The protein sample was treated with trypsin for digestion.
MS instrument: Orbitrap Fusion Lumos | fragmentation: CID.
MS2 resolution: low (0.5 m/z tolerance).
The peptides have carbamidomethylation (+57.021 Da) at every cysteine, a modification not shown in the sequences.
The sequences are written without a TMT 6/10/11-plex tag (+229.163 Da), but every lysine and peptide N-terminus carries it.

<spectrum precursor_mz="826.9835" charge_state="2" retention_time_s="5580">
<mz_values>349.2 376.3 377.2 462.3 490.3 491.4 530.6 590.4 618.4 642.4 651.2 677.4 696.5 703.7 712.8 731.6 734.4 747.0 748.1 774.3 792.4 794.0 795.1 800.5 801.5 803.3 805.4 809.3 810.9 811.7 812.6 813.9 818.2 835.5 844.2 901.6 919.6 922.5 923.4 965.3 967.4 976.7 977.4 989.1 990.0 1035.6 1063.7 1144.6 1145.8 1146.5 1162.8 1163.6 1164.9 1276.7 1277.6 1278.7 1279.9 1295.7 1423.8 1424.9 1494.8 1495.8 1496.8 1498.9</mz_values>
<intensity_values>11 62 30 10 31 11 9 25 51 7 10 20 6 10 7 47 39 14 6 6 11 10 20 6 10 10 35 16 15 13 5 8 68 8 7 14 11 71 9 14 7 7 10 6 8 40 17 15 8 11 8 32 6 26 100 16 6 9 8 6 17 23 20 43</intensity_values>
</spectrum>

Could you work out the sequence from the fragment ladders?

The 2+ precursor at m/z 826.9835 corresponds to a neutral mass of 1651.952 Da.

The y series goes from the C-terminus, and its starting value is water plus a proton (19.018):
y1 376.3: +357.3 = K(+229.16)
y? 677.4: +301.1 = possibly D + W (order not shown)
y? 734.4: +57.0 = G
y? 835.5: +101.1 = T
y? 922.5: +87.0 = S
y? 1035.6: +113.1 = L/I
y? 1163.6: +128.0 = Q
y? 1276.7: +113.1 = L/I
From the end of the y ladder to the whole peptide (MH+): 376.3 = F with the terminal +229.16

b series from the N-terminal end, starting value H+ (1.007):
b1 377.2: +376.2 = F with the terminal +229.16
b2 490.3: +113.1 = L/I
b3 618.4: +128.1 = Q
b4 731.6: +113.2 = L/I
b6 919.6: +188.0 = possibly G + M, or S + T (order not shown)
b7 976.7: +57.1 = G
b8 1063.7: +87.0 = S
b9 1162.8: +99.1 = V
b10 1277.6: +114.8 = D
The whole peptide (MH+ - H2O) lies 357.3 above the last b ion, matching K(+229.16)

So the match is FLQLSTGSVDK, and its mass works out to 1651.955 Da. The masses do not tell L from I, so that choice is not read from the ladders.

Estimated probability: 0.99
Fragment ions: 349.2 -> a1 | 376.3 -> y1 | 377.2 -> b1 | 490.3 -> b2 | 590.4 -> y3 or a3 | 618.4 -> b3 | 677.4 -> y4 | 731.6 -> b4 | 734.4 -> y5 | 800.5 -> b5-H2O | 801.5 -> b5-NH3 | 818.2 -> precursor-H2O^2 | 835.5 -> y6 | 901.6 -> b6-H2O | 919.6 -> b6 | 922.5 -> y7 | 923.4 -> y7 iso1 | 976.7 -> b7 | 1035.6 -> y8 | 1063.7 -> b8 | 1144.6 -> b9-H2O | 1145.8 -> b9-H2O iso1 | 1146.5 -> y9-NH3 | 1162.8 -> b9 | 1163.6 -> y9 | 1276.7 -> y10 | 1277.6 -> b10 | 1278.7 -> b10 iso1